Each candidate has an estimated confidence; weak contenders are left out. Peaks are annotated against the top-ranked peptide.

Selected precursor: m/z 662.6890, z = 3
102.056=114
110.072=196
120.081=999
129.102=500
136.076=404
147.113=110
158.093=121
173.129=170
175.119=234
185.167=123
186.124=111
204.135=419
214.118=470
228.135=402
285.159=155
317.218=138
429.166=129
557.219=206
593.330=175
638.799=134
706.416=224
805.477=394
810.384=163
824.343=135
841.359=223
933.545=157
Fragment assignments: 147.113: y1, 204.135: y2, 317.218: y3, 593.330: y5, 706.416: y6, 805.477: y7, 933.545: y8, 214.118: b2, 285.159: b3, 841.359: b8, 129.102: y1-H2O, 824.343: b8-NH3, 186.124: a2, 228.135: internal VQ, 557.219: internal PSEDQ, 102.056: imm. E, 120.081: imm. F
Leading candidate: VNAPSEDQIVQVLEFIGK, confident, 99%
Modified residues: none; Molecular formula: C89H144N22O29; Precursor error: -0.9 ppm; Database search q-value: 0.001; Measured neutral mass: 1985.045 Da; Order not shown by the fragments: V1-N2, P4-Q8, I9-V10, E14-F15

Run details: The sample was digested using trypsin. The data come from Q Exactive.